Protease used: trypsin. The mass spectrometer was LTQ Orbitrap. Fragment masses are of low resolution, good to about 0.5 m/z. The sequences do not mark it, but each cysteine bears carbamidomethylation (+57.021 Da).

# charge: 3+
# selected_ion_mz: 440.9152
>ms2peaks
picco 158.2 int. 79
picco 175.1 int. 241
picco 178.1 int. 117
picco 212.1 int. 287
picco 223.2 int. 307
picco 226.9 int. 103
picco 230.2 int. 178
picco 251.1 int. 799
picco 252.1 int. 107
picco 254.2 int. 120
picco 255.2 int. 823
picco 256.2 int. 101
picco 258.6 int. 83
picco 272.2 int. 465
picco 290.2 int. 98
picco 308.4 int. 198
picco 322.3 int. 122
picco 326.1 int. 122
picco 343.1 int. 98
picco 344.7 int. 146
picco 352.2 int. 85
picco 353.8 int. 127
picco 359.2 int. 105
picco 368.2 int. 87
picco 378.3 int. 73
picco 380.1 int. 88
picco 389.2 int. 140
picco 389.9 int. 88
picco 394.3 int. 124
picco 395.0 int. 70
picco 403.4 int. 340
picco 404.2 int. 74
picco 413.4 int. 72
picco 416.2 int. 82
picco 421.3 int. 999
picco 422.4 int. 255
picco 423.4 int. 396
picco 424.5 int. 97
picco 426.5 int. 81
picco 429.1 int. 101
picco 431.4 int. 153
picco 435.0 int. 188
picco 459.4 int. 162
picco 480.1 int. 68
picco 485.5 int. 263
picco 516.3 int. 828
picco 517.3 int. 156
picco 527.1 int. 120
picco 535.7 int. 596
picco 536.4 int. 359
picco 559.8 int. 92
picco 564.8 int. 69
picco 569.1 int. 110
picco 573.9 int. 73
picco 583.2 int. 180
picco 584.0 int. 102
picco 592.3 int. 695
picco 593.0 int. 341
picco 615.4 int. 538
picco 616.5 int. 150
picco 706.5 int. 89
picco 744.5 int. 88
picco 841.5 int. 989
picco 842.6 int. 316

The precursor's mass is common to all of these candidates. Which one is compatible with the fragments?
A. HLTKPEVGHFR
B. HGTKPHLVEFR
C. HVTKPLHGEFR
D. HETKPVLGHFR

Best fit: A
The number of matched b and y ions is 22 for A, 5 for B, 6 for C and 13 for D.

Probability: 0.99
Fragment matches: 175.1 is y_1, 322.3 is y_2, 459.4 is y_3, 516.3 is y_4, 615.4 is y_5, 308.4 is y_5(2+), 744.5 is y_6, 841.5 is y_7, 421.3 is y_7(2+), 485.5 is y_8(2+), 535.7 is y_9(2+), 592.3 is y_10(2+), 251.1 is b_2, 352.2 is b_3, 480.1 is b_4, 706.5 is b_6, 353.8 is b_6(2+), 403.4 is b_7(2+), 573.9 is b_10(2+), 158.2 is y_1-17, 564.8 is b_10-18(2+), 223.2 is a_2, 435.0 is prec-18(3+), 517.3 is y_4 iso1, 616.5 is y_5 iso1, 842.6 is y_7 iso1